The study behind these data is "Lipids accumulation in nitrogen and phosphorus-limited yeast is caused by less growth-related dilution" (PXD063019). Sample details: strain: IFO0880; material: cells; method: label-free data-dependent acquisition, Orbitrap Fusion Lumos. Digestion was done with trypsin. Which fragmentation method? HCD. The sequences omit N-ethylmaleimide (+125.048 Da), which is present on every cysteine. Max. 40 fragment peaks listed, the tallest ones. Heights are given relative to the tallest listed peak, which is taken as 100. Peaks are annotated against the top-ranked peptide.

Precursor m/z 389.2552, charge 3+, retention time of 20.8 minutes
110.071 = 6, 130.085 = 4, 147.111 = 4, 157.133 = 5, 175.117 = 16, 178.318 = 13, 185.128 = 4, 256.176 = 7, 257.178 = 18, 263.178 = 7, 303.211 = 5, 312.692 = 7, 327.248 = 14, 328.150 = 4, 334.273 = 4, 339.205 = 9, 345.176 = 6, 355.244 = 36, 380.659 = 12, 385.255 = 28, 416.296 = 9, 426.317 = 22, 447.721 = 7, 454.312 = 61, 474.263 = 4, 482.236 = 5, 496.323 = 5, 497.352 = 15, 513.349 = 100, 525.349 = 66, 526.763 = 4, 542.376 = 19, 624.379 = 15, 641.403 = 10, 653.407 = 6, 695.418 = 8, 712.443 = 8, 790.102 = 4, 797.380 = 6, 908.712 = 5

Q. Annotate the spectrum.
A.
147.111: y1
303.211: y2
416.296: y3
513.349: y4
257.178: y4^2+
641.403: y5
712.443: y6
256.176: b2
355.244: b3
454.312: b4
525.349: b5
263.178: b5^2+
653.407: b6
130.085: y1-NH3
496.323: y4-NH3
624.379: y5-NH3
312.692: y5-NH3^2+
695.418: y6-NH3
327.248: a3
426.317: a4
497.352: a5

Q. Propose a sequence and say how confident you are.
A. RVVVAQPIRK (prob. 0.99)

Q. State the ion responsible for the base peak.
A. The m/z 513.349 peak is y4, meaning the last 4 residues (PIRK), charge 1+.